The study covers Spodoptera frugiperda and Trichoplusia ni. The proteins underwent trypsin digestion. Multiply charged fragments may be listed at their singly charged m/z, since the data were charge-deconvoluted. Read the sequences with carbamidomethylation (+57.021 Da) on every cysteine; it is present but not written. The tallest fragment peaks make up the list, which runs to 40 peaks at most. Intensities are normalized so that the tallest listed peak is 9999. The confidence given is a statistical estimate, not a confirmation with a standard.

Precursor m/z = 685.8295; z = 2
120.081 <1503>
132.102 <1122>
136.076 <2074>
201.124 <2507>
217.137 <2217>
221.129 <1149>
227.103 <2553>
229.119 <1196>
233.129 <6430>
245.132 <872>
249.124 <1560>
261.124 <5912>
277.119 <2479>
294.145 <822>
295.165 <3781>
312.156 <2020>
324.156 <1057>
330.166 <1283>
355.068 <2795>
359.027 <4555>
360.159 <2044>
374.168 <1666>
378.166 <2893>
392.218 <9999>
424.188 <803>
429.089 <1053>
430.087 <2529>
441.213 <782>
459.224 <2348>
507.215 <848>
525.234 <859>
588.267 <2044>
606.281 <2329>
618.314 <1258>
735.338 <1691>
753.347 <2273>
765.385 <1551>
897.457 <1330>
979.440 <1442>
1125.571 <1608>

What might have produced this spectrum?
* EVTFEFPEPYL | 0.99

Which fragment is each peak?
120.081 imm F, 132.102 y_1, 136.076 imm Y, 201.124 a_2, 221.129 TF-CO internal, 227.103 PE internal, 229.119 b_2, 233.129 PY-CO internal, 249.124 TF internal, 261.124 PY internal, 277.119 FE internal, 295.165 y_2, 312.156 b_3-H2O, 324.156 PEP internal, 330.166 b_3, 360.159 TFE-H2O internal, 378.166 TFE internal, 392.218 y_3, 424.188 FEF internal, 459.224 b_4-H2O, 525.234 TFEF internal, 588.267 b_5-H2O, 606.281 b_5, 618.314 y_5, 735.338 b_6-H2O, 753.347 b_6, 765.385 y_6, 979.440 b_8

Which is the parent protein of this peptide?
Small ribosomal subunit protein eS7 (RpS7, Q962S0, Spodoptera frugiperda), residues 180 to 190.

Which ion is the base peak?
At m/z 392.218 the ion is y_3, which denotes the last 3 residues (PYL), charge 1+.

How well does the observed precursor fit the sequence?
The calculated value is m/z 685.8294, and the resulting error is +0.2 ppm.